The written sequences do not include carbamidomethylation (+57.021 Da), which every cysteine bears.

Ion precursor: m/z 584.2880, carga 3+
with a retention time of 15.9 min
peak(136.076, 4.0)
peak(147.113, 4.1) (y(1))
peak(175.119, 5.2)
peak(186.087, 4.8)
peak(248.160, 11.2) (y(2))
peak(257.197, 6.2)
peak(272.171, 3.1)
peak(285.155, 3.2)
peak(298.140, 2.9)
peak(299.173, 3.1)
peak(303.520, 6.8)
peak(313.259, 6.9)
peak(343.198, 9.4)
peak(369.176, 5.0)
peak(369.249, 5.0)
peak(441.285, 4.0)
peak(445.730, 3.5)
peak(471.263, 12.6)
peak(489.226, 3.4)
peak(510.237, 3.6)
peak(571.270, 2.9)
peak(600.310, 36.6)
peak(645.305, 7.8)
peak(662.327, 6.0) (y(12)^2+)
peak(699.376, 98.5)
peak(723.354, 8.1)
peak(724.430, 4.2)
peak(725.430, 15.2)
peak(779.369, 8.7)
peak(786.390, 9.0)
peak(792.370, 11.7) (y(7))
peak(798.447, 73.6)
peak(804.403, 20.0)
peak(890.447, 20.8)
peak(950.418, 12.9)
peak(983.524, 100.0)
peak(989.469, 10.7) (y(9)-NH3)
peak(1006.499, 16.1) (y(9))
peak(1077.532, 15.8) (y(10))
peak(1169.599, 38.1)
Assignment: IQADVM(+15.99)ATLKDDADTK [moderate, 75%]
Measured neutral mass: 1749.842 Da

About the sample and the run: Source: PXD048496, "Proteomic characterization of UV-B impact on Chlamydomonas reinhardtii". Sample source (organism): Chlamydomonas reinhardtii. Sample conditions: material: cells, membrane-enriched pellet; treatment: UV-B; time: 16 h; medium: High Salt Medium. Protease for the digest: trypsin. Acquisition instrument: Q Exactive HF.